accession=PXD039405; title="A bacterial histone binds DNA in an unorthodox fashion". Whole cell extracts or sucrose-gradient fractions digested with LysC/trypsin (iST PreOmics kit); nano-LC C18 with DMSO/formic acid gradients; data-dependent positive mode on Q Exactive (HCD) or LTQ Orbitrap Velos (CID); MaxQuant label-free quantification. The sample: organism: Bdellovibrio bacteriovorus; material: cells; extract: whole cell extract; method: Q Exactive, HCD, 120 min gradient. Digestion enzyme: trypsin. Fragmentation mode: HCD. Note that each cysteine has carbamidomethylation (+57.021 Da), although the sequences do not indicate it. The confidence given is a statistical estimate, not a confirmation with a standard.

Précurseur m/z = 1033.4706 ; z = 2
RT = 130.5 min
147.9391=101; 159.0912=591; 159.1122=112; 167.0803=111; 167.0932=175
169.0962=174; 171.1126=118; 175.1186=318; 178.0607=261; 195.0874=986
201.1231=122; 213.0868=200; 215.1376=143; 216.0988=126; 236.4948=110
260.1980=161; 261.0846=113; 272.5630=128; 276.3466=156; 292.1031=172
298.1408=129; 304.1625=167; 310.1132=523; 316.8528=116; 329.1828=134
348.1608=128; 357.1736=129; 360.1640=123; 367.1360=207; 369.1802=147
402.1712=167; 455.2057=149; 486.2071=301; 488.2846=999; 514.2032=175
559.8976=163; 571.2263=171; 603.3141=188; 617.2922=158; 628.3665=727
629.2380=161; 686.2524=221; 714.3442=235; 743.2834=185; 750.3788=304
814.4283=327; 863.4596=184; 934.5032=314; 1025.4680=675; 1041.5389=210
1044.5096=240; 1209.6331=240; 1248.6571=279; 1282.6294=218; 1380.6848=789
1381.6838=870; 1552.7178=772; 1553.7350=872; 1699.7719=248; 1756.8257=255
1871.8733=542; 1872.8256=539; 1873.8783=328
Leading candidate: GHDGFGDGNFQALFDAIER 0.99
PTMs: none
Formula: C91H128N26O30
Calculated monoisotopic mass: 2064.9290 Da
Error: -1.1 ppm
Share of listed intensity explained: 49%
Bonds covered: 15 of 18
Measured neutral mass: 2064.927 Da
Peaks accounted for:
147.9391=101 = ?; 159.0912=591 = ?; 159.1122=112 = ?; 167.0803=111 = ?; 167.0932=175 = a2
169.0962=174 = ?; 171.1126=118 = ?; 175.1186=318 = y1; 178.0607=261 = ?; 195.0874=986 = b2
201.1231=122 = ?; 213.0868=200 = ?; 215.1376=143 = ?; 216.0988=126 = ?; 236.4948=110 = ?
260.1980=161 = ?; 261.0846=113 = ?; 272.5630=128 = ?; 276.3466=156 = ?; 292.1031=172 = b3-H2O
298.1408=129 = ?; 304.1625=167 = y2; 310.1132=523 = b3; 316.8528=116 = ?; 329.1828=134 = ?
348.1608=128 = ?; 357.1736=129 = ?; 360.1640=123 = ?; 367.1360=207 = b4; 369.1802=147 = ?
402.1712=167 = ?; 455.2057=149 = ?; 486.2071=301 = a5; 488.2846=999 = y4; 514.2032=175 = b5
559.8976=163 = ?; 571.2263=171 = b6; 603.3141=188 = y5; 617.2922=158 = ?; 628.3665=727 = ?
629.2380=161 = ?; 686.2524=221 = b7; 714.3442=235 = ?; 743.2834=185 = b8; 750.3788=304 = y6
814.4283=327 = ?; 863.4596=184 = y7; 934.5032=314 = y8; 1025.4680=675 = ?; 1041.5389=210 = ?
1044.5096=240 = ?; 1209.6331=240 = y10; 1248.6571=279 = ?; 1282.6294=218 = ?; 1380.6848=789 = y12
1381.6838=870 = y12 M+1; 1552.7178=772 = y14; 1553.7350=872 = ?; 1699.7719=248 = ?; 1756.8257=255 = y16
1871.8733=542 = y17; 1872.8256=539 = ?; 1873.8783=328 = ?